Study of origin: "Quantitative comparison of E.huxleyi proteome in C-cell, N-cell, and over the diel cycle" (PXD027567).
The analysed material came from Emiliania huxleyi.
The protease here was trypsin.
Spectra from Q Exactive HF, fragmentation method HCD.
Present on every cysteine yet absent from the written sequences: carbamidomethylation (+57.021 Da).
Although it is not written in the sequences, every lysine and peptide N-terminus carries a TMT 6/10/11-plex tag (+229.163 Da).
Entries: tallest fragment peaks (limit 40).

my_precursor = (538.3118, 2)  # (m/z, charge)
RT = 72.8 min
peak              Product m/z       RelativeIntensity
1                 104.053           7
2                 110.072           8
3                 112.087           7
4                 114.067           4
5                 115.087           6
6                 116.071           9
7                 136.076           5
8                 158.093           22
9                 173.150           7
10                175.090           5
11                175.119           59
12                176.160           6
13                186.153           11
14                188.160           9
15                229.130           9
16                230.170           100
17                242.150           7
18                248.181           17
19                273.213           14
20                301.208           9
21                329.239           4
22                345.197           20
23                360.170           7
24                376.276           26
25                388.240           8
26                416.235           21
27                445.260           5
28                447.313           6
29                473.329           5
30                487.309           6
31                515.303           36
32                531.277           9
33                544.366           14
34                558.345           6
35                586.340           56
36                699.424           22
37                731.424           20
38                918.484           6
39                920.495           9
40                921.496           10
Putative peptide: DAVAIMAR
Confidence: very high
Modifications: only the fixed ones
Theoretical neutral mass: 1074.6059 Da
Cleavages seen: 6 of 7
Residues whose order the peaks leave open: M6-A7
Peak identities: immonium M = 104.05 | immonium R-NH3 = 112.09 | y1-NH3 = 158.09 | y1 = 175.12 | y2-NH3 = 229.13 | intact tag = 230.17 | int AVA = 242.15 | b1 = 345.20 | y3-NH3 = 360.17 | a2 = 388.24 | b2 = 416.24 | a3 = 487.31 | b3 = 515.30 | a4 = 558.35 | b4 = 586.34 | b5 = 699.42 | y7 = 731.42